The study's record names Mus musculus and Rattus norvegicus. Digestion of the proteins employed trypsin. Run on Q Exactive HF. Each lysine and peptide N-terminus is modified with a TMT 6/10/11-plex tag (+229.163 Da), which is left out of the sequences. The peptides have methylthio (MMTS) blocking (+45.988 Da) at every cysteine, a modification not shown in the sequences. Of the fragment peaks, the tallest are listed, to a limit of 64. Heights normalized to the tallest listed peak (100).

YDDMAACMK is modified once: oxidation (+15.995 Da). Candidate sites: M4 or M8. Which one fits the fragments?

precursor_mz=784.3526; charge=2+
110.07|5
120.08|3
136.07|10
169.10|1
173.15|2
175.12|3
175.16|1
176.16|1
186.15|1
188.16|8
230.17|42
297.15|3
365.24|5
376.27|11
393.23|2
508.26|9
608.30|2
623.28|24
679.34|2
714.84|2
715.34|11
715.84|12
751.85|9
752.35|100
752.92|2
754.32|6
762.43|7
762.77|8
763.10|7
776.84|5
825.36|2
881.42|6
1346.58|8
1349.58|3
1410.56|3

The modification is on M8: YDDMAACM[+15.9949]K. Fits M8, not M4: b4 at 754.32 and b5 at 825.36.

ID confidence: almost certain, 99%
Identified fragments:
parent-CH4SO++ 752.35
tag ion 230.17
b3 623.28
y1 376.27
Y immonium 136.07
b2 508.26
y6-CH4SO 881.42
b4 754.32
a1 365.24
y4-CH4SO 679.34
b1 393.23
b5 825.36
y3-CH4SO 608.30